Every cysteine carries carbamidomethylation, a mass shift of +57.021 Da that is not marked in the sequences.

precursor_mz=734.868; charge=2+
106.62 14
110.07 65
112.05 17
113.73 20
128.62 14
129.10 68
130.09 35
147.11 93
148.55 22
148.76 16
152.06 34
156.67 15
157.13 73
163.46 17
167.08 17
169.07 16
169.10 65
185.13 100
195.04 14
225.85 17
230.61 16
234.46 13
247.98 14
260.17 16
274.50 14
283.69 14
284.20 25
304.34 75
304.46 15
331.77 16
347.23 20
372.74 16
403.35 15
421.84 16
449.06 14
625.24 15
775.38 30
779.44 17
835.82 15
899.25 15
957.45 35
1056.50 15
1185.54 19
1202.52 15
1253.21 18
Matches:
1) ALVESGHPESDTVK	fairly high
PTMs: none | Chemical formula: C62H101N17O24 | Backbone bonds with an ion: 6 of 13 | Measured neutral mass: 1467.721 Da | Stretches of unproven order: A1-L2, S5-H7, P8-D11, T12-V13
Annotation: 110.07 immonium H | 129.10 y1-H2O | 130.09 y1-NH3 | 147.11 y1 | 157.13 a2 | 185.13 b2 | 284.20 b3 | 347.23 y3 | 775.38 y7 | 1056.50 y10 | 1185.54 y11

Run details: Protein digestion was performed with trypsin. Acquisition was done on Q Exactive.